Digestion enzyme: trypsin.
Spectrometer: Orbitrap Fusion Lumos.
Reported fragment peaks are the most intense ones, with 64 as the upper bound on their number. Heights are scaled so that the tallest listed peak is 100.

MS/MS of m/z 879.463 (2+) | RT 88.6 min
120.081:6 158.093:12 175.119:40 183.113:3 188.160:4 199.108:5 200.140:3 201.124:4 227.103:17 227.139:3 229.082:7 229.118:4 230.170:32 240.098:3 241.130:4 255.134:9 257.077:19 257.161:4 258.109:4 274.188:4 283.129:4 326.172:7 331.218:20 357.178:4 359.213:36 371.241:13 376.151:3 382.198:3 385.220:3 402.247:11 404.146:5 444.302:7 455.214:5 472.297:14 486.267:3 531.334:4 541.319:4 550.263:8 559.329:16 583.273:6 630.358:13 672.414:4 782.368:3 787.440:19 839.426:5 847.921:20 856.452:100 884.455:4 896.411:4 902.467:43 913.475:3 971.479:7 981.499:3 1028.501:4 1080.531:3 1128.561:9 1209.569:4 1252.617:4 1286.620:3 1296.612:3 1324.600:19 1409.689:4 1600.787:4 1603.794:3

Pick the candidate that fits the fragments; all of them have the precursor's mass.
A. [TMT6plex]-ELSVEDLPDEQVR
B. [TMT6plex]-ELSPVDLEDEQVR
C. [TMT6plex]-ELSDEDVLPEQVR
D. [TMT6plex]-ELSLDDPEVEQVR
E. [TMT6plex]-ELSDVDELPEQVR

D = [TMT6plex]-ELSLDDPEVEQVR. Matched fragment ions of the b and y series: 11 for A, 7 for B, 7 for C, 14 for D and 7 for E.

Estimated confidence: 99%
Peak assignments: 856.45 [y7], 902.47 [b6], 175.12 [y1], 359.21 [b1], 230.17 [tag ion], 331.22 [a1], 787.44 [b5], 227.10 [internal PE], 559.33 [b3], 472.30 [b2], 630.36 [y5], 158.09 [y1-NH3], 402.25 [y3], 1128.56 [b8], 326.17 [internal PEV], 444.30 [a2], 971.48 [y8], 583.27 [internal PEVEQ], 839.43 [y7-NH3], 455.21 [internal PEVE], 199.11 [internal PE-CO], 258.11 [internal EQ], 201.12 [internal LS], 884.46 [b6-H2O], 357.18 [internal VEQ], 531.33 [a3], 541.32 [b3-H2O], 257.16 [y2-NH3], 229.12 [internal LD], 672.41 [b4], 274.19 [y2], 183.11 [internal LS-H2O], 1286.62 [y11], 385.22 [y3-NH3], 240.10 [internal EQ-H2O]